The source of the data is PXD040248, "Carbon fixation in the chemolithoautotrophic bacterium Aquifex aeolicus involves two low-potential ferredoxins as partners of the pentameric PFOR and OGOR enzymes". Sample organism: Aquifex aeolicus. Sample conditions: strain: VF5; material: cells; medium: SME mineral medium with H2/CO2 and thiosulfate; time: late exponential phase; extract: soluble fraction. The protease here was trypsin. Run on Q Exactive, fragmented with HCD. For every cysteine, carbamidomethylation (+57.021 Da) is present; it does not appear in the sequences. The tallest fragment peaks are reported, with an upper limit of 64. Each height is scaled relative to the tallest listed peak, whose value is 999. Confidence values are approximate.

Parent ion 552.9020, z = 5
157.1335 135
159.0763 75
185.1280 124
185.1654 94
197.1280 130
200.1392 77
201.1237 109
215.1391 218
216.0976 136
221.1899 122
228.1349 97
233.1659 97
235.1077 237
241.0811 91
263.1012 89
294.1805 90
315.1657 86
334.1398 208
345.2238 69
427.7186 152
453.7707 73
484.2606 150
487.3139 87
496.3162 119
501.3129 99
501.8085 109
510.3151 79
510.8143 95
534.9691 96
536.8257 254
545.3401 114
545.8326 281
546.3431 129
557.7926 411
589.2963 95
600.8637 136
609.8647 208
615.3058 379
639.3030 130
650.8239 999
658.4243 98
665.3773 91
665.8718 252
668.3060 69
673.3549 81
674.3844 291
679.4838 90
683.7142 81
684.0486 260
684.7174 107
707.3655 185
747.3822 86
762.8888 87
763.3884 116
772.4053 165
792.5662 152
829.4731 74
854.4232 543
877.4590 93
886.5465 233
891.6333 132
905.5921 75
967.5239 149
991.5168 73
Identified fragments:
294.1805	y2
639.3030	y5
854.4232	y7
427.7186	y7^2
484.2606	y8^2
557.7926	y9^2
615.3058	y10^2
650.8239	y11^2
707.3655	y12^2
453.7707	b8^2
510.3151	b9^2
545.8326	b10^2
609.8647	b11^2
674.3844	b12^2
665.3773	b18^3
762.8888	y13-H2O^2
501.3129	b9-H2O^2
501.8085	b9-NH3^2
536.8257	b10-H2O^2
600.8637	b11-H2O^2
665.8718	b12-NH3^2
215.1391	a2
157.1335	internal IA-CO
185.1280	internal IA
197.1280	internal PV
200.1392	internal NI-CO
201.1237	internal LS
228.1349	internal NI
235.1077	internal DF-CO
263.1012	internal DF
334.1398	internal ADF
510.8143	b9^2+i
763.3884	y13-H2O^2+i
Assignment: ELKKPPVNIAQELADFLSKDETFK 99%
Molecular formula: C126H202N30O39; Monoisotopic mass: 2759.4745 Da; Error: -0.3 ppm; Explained intensity: 66%; Backbone bonds with an ion: 13 of 23; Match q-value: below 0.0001; Source protein: Arginine--tRNA ligase (argS, O67068); Position in protein: 48-71; Observed mass: 2759.474 Da